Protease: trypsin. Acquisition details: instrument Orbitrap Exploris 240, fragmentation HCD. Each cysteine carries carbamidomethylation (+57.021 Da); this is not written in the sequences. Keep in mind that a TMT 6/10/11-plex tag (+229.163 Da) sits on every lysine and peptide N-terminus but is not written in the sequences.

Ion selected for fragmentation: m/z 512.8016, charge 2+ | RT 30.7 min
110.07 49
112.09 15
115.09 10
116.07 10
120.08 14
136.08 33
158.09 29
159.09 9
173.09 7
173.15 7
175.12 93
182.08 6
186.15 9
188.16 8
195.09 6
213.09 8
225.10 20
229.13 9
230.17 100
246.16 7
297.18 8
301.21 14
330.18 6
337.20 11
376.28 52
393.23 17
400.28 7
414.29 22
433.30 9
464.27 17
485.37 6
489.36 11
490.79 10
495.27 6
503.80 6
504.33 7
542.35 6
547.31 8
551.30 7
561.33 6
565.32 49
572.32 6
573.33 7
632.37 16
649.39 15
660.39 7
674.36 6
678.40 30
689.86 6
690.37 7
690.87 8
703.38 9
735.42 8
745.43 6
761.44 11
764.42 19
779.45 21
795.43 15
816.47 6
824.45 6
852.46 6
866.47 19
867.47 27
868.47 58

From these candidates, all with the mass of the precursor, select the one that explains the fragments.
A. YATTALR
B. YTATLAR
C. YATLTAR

The answer is C. Matches among the b and y ions: 6 for A, 6 for B and 9 for C.

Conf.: firm
Peak annotations: imm(R-NH3) = 112.09 | imm(Y) = 136.08 | y1-NH3 = 158.09 | y1 = 175.12 | y2-NH3 = 229.13 | cleaved tag = 230.17 | y2 = 246.16 | y3-NH3 = 330.18 | b1 = 393.23 | b2 = 464.27 | prec-H2O²⁺ = 503.80 | b3-H2O = 547.31 | y5 = 561.33 | b3 = 565.32 | y6 = 632.37 | b4-H2O = 660.39 | b4 = 678.40 | b5-H2O = 761.44 | b5 = 779.45